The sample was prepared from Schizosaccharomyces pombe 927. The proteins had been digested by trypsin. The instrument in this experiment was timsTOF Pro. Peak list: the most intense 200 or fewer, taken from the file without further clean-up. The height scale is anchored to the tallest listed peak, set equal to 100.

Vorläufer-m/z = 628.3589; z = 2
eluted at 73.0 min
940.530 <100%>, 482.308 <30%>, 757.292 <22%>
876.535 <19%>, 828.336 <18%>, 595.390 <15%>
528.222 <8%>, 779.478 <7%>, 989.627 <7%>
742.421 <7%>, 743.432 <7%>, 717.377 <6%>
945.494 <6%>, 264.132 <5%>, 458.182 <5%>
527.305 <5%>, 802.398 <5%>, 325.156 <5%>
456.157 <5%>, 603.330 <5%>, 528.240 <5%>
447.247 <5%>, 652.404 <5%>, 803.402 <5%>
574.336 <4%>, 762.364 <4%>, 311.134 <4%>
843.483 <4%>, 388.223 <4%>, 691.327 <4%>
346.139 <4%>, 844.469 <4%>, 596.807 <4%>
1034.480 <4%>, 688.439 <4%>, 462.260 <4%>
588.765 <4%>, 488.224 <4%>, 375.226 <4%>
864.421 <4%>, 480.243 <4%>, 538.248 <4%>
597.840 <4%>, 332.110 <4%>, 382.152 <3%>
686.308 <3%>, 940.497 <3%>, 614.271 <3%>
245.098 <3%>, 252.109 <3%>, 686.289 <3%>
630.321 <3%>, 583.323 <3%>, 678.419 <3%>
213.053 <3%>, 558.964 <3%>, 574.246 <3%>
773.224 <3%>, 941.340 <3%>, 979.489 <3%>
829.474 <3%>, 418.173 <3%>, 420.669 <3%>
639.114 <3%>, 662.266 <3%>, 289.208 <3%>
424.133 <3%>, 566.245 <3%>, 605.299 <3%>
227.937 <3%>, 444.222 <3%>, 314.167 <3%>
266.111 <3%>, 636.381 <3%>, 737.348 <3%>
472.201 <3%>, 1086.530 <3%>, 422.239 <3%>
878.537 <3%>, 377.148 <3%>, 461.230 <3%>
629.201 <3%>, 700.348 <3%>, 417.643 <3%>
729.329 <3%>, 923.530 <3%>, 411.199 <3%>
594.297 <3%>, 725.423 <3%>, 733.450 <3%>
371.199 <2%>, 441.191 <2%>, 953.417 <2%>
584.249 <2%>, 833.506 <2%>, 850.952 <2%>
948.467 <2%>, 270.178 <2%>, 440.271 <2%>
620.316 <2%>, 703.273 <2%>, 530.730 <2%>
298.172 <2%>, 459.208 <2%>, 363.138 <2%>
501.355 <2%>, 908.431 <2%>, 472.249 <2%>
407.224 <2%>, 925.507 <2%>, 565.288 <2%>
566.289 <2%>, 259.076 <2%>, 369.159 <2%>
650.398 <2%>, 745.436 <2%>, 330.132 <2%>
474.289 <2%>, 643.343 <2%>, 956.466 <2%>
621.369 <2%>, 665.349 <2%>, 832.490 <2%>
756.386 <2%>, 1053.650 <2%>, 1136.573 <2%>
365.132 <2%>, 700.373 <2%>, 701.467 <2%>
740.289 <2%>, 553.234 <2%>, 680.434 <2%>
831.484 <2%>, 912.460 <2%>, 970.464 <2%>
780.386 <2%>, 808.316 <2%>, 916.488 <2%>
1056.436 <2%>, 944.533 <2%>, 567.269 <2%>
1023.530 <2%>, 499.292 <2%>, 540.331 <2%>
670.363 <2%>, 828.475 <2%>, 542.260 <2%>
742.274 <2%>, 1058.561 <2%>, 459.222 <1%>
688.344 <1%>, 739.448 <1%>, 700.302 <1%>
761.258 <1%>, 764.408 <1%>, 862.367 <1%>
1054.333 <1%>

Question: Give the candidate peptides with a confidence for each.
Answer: {"TTIPTM(ox)LPIPR": 0.99}

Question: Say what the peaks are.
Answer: 298.172 [b3-H2O]; 346.139 [internal-PTM(ox)]; 422.239 [y7++]; 459.222 [internal-IPTM(ox)]; 462.260 [y8-NH3++]; 482.308 [y4]; 527.305 [y9++]; 595.390 [y5]; 742.421 [y6]; 756.386 [b7-H2O]; 779.478 [y7-CH4SO]; 843.483 [y7]; 940.530 [y8]

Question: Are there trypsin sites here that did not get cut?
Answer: Missed sites: 0.